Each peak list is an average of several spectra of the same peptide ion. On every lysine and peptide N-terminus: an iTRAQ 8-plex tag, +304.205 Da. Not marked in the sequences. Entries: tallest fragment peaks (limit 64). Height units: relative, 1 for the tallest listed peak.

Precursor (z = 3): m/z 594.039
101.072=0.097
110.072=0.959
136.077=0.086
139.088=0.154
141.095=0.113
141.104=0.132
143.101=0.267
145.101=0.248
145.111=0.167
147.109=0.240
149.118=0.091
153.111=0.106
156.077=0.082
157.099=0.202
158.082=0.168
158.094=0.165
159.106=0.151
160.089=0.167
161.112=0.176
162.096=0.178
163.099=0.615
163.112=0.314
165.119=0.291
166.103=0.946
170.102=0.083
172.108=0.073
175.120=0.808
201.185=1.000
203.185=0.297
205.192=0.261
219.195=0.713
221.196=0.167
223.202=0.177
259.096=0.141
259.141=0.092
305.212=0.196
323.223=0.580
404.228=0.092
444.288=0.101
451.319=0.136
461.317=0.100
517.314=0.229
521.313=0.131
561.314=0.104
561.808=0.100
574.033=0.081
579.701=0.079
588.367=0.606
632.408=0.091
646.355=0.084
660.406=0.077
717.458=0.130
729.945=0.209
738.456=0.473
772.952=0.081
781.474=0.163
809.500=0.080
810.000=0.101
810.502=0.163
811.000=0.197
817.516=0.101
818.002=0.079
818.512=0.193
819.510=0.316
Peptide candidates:
* RKLQELGATR 99%
Chemical formula: C63[13C]14H138N24[15N]2O21
Species: Escherichia coli
Residues the ladder does not order: K2-Q4, A8-T9
Explained peaks:
175.12	y1
588.37	parent-NH3+++
517.31	y5
305.21	whole tag
158.09	y1-NH3
717.46	b7++
461.32	b1
101.07	imm. Q
259.14	y2-NH3
404.23	y4
632.41	b5++
646.36	y6
660.41	y9++

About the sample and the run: The sample was sourced from Escherichia coli. The technique used to fragment the peptides was HCD.